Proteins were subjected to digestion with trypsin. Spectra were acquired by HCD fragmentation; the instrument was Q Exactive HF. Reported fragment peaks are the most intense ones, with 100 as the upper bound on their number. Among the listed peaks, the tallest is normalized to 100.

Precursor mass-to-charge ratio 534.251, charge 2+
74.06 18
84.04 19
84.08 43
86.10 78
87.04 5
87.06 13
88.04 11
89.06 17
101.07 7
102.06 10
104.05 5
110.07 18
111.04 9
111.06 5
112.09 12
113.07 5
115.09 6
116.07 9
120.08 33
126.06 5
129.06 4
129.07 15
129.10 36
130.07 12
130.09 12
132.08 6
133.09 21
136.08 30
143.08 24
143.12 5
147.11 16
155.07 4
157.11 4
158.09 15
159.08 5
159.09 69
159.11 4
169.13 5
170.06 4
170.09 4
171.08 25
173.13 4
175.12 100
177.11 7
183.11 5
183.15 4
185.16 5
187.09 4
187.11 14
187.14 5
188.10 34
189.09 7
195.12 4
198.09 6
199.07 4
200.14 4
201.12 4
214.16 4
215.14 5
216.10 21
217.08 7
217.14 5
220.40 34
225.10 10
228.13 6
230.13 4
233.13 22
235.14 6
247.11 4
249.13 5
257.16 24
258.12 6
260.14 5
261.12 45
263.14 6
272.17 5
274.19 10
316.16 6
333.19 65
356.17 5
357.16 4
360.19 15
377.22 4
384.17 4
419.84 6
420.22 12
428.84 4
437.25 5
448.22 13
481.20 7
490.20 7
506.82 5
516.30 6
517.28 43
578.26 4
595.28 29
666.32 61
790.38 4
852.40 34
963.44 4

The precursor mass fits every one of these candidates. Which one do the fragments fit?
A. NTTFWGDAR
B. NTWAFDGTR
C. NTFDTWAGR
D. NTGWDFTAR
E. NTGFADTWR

(B)
b and y ion matches: 3 for A, 7 for B, 3 for C, 3 for D and 3 for E.

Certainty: 0.99
Peak assignments: 74.06 = imm. T | 87.06 = a1 | 88.04 = imm. D | 112.09 = imm. R-NH3 | 120.08 = imm. F | 157.11 = y1-H2O | 158.09 = y1-NH3 | 159.09 = imm. W | 175.12 = y1 | 188.10 = a2 | 198.09 = b2-H2O | 199.07 = b2-NH3 | 216.10 = b2 | 316.16 = y3-NH3 | 333.19 = y3 | 384.17 = b3-H2O | 448.22 = y4 | 578.26 = y5-NH3 | 595.28 = y5 | 666.32 = y6 | 852.40 = y7